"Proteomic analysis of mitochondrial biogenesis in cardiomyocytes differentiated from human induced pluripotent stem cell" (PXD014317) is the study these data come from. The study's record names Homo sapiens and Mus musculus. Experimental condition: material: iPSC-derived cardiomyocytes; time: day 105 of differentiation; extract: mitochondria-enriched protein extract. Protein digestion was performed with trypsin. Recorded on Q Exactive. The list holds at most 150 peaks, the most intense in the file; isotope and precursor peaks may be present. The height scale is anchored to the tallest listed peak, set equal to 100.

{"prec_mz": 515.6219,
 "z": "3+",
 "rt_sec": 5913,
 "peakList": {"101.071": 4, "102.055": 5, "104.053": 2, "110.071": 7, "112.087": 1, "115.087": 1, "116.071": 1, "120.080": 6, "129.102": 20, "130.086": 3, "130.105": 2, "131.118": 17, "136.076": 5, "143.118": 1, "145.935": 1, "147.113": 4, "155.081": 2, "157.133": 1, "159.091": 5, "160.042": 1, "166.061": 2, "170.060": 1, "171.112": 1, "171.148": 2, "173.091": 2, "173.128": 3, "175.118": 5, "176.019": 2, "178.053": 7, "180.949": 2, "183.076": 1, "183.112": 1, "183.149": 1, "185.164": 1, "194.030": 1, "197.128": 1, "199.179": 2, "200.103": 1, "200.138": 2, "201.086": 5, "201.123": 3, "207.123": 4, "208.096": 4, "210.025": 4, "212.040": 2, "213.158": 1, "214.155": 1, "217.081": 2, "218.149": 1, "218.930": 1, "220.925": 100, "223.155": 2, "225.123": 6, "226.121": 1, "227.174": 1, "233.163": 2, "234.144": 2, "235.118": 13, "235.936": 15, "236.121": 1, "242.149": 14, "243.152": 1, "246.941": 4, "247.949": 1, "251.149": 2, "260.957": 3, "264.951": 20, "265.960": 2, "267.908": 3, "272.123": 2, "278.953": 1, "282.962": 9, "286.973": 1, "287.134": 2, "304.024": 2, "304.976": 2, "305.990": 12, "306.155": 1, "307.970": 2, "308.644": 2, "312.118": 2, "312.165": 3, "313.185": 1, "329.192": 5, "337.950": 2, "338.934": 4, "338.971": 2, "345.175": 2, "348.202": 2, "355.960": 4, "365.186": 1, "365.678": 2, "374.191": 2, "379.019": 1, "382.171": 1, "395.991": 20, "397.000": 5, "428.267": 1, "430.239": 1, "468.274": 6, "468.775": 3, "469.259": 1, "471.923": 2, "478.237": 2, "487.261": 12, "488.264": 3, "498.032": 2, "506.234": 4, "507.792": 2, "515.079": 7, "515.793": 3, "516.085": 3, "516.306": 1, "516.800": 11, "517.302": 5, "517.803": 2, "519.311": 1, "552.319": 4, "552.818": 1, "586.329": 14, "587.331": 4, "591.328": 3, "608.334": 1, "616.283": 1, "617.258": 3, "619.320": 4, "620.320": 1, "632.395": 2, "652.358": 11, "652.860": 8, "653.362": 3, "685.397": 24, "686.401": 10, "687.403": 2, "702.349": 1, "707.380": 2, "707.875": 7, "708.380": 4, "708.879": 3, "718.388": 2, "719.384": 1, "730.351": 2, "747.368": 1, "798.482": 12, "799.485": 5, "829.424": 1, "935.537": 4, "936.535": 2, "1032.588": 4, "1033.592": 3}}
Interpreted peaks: 175.118 is y1 +R; 329.192 is y3 +PG; 430.239 is y4 +T; 487.261 is y5 +G; 586.329 is y6 +V; 685.397 is y7 +V; 798.482 is y8 +I; 935.537 is y9 +H; 468.274 is y9++; 1032.588 is y10 +P; 552.319 is y11++ +A; 652.358 is y13++ +AE; 242.149 is b2 +LQ; 313.185 is b3 +A; 374.191 is b7++; 312.165 is y3-NH3; 507.792 is y10-H2O++; 707.380 is y14-H2O++; 707.875 is y14-NH3++; 225.123 is b2-NH3; 730.351 is b7-NH3; 365.186 is b7-H2O++; 365.678 is b7-NH3++; 214.155 is a2; 272.123 is int AEA; 306.155 is int APH; 348.202 is int PHI; 101.071 is immonium Q; 102.055 is immonium E; 110.071 is immonium H; 112.087 is immonium R-NH3; 243.152 is b2 13C; 468.775 is y9++ 13C; 488.264 is y5 13C; 552.818 is y11++ 13C; 587.331 is y6 13C; 652.860 is y13++ 13C; 653.362 is y13++ 13C2; 686.401 is y7 13C; 687.403 is y7 13C2; 708.380 is y14-NH3++ 13C; 708.879 is y14-NH3++ 13C2; 799.485 is y8 13C; 936.535 is y9 13C; 1033.592 is y10 13C
Proposed sequence: LQAEAPHIVVGTPGR 0.99
Mods: none | Theoretical neutral mass: 1543.8471 Da | Precursor error: -2.1 ppm | Intensity explained: 34% | Residues the ladder does not order: L1-Q2, P13-G14